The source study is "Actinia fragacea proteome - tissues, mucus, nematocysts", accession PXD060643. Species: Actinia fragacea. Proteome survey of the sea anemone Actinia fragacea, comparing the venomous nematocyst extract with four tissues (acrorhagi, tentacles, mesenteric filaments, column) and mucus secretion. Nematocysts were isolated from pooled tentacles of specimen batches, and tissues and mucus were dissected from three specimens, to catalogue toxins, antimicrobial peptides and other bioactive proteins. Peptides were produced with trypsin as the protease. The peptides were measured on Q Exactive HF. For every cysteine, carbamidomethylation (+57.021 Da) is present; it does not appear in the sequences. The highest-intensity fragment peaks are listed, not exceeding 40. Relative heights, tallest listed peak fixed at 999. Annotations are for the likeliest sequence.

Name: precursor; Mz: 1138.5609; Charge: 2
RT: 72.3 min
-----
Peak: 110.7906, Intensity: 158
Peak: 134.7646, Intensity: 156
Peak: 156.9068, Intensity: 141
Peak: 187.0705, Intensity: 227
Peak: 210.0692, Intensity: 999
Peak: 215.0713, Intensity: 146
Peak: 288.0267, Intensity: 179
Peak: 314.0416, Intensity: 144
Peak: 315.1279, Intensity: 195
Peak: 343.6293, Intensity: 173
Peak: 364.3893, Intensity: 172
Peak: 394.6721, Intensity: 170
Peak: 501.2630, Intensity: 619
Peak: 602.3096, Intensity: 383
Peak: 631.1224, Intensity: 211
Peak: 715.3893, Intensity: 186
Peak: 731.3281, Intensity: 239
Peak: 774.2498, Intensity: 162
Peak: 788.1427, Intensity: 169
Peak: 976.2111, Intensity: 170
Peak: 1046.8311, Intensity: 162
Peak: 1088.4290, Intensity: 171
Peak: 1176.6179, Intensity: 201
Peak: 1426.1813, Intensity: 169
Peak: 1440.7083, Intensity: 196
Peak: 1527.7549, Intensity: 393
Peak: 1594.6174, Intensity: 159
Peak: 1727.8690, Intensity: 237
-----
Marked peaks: 501.26 -> y5, 1527.75 -> y14, 602.31 -> y6, 731.33 -> b7-H2O, 1727.87 -> y16, 187.07 -> b2, 1176.62 -> y11, 315.13 -> b3, 715.39 -> y7
Suggested sequence: ADQYATVSTYFSNIITPEGAK
Posterior probability: 90%
Formula: C102H154N24O35
Monoisotopic mass: 2275.1008 Da
Error: +2.8 ppm
Cleavages seen: 8 of 20
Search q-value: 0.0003
From protein: monoamine oxidase (LOC116294613, A0A6P8HP11)